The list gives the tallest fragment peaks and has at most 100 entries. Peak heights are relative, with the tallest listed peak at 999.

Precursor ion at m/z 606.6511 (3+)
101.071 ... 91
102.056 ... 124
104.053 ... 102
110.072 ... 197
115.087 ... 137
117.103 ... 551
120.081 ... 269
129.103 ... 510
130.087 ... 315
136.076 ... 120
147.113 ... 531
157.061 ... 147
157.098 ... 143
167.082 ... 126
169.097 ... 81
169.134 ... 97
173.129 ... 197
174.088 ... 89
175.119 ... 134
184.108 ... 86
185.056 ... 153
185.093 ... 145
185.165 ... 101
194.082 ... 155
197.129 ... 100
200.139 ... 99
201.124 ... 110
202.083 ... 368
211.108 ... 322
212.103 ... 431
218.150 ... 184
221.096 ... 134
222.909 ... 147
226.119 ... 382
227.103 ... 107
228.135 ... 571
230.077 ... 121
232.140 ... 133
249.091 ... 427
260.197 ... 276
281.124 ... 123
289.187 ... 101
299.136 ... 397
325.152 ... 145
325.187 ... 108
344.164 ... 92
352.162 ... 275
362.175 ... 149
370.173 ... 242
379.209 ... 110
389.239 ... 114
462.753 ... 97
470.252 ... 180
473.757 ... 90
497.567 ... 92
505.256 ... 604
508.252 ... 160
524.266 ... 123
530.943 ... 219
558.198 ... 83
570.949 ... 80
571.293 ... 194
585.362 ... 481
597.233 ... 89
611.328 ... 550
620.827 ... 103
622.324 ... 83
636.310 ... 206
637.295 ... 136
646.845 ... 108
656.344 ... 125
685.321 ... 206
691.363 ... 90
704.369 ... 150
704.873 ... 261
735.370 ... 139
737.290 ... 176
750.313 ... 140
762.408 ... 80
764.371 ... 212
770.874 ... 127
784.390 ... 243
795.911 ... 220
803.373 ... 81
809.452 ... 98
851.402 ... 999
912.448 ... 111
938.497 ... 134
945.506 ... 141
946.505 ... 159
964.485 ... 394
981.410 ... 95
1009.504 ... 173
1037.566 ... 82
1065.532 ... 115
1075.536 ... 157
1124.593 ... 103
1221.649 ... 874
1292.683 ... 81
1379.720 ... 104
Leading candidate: VQPNSAPSVESHPVLEK, very high
Formula: C79H128N22O27
Precursor error: -0.3 ppm
Backbone bonds with an ion: 12 of 16
Species: Homo sapiens
Neutral mass: 1816.931 Da
Residues the ladder does not order: V1-Q2, S11-H12, P13-V14, L15-E16
Interpreted peaks:
mz,ion
147.113,y1
389.239,y3
585.362,y5
809.452,y7
938.497,y8
1037.566,y9
1124.593,y10
1221.649,y11
611.328,y11²⁺
1292.683,y12
646.845,y12²⁺
1379.720,y13
795.911,y15²⁺
530.943,y15³⁺
228.135,b2
325.187,b3
1009.504,b10
129.103,y1-H2O
130.087,y1-NH3
211.108,b2-NH3
508.252,b5-H2O
200.139,a2
281.124,int PNS-H2O
299.136,int PNS
370.173,int PNSA
637.295,int PSVESH
101.071,Q immonium
102.056,E immonium
110.072,H immonium

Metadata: The sample material stems from Homo sapiens. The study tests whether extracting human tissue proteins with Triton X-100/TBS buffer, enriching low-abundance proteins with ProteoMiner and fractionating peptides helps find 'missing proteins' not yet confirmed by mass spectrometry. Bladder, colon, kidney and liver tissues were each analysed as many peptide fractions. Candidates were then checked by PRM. The sample: material: bladder tissue; method: LC-MS/MS, Q Exactive HF. Ion dissociation was performed by HCD.